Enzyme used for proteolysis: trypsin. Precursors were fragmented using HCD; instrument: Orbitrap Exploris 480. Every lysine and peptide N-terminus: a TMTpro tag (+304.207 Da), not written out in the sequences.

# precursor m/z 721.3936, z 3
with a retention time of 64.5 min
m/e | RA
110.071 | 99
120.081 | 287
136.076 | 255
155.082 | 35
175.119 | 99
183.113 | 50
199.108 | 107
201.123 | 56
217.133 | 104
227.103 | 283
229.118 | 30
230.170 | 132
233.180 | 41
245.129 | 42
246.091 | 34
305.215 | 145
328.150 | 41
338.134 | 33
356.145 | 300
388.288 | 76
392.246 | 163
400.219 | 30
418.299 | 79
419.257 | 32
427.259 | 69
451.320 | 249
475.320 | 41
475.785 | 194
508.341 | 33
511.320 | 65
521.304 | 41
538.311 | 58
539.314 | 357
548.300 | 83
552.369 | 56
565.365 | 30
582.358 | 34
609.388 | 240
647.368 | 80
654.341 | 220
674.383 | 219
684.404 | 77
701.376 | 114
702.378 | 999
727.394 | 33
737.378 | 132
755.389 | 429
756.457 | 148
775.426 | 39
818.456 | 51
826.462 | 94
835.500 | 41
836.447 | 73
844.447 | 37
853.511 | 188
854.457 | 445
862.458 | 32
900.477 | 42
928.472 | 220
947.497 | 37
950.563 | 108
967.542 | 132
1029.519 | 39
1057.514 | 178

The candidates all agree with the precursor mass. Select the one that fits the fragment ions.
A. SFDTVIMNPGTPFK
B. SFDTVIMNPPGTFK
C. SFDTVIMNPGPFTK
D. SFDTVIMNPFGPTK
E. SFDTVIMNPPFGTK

The answer is E.

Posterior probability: 99%
Peak annotations:
  854.457 b5
  755.389 b4
  539.314 b2
  120.081 immonium F
  451.320 y1
  609.388 y3
  654.341 b3
  475.785 y6 2+
  853.511 y5
  392.246 b1
  756.457 y4
  305.215 tag ion
  737.378 b4-H2O
  967.542 b6
  950.563 y6
  217.133 internal-PF-CO
  826.462 a5
  836.447 b5-H2O
  427.259 y5 2+
  511.320 a2
  552.369 y2
  201.123 internal-TV
  183.113 internal-TV-H2O
  245.129 internal-PF
  521.304 b2-H2O
  835.500 y5-H2O
  246.091 internal-MN
  727.394 a4